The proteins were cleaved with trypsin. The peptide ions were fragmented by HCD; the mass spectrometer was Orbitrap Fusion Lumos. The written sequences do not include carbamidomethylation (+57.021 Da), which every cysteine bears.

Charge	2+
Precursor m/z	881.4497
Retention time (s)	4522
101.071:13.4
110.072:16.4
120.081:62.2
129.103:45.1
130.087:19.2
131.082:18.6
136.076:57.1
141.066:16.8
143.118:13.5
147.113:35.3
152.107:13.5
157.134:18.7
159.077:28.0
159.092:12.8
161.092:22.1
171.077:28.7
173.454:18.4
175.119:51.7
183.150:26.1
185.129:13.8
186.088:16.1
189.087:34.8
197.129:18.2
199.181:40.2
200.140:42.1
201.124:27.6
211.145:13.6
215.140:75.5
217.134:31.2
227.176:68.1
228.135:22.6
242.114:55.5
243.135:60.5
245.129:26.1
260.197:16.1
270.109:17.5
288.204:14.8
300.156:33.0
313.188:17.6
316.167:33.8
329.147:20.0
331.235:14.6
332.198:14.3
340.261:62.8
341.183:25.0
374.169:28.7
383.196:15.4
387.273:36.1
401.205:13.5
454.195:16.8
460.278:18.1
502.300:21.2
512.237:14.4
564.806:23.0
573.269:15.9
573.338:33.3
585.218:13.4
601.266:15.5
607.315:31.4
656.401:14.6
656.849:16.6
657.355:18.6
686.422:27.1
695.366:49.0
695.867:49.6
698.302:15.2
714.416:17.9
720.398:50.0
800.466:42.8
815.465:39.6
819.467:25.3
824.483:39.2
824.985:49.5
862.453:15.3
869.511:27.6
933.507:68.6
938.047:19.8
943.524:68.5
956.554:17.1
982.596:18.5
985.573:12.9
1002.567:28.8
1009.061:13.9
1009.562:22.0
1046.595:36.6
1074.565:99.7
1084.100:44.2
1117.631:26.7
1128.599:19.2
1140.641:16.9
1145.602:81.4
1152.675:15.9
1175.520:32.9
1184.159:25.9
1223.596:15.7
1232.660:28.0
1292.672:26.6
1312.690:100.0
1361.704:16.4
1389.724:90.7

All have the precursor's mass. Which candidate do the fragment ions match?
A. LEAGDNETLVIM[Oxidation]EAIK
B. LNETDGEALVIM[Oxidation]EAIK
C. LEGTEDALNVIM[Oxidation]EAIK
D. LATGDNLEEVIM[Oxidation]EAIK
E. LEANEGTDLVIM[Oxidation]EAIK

C, peptide LEGTEDALNVIM[Oxidation]EAIK.

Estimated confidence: almost certain, 99%
Annotated peaks:
y1-H2O	129.10
y1-NH3	130.09
y1	147.11
a2	215.14
b2	243.14
y2	260.20
b3	300.16
y3	331.24
b4-H2O	383.20
b4	401.21
y4	460.28
b5-H2O	512.24
y5	607.32
y6-CH4SO	656.40
b7-H2O	698.30
y6	720.40
y7	819.47
y8-CH4SO	869.51
y8	933.51
y9-CH4SO	982.60
y9	1046.60
y10	1117.63
y11	1232.66
y12	1361.70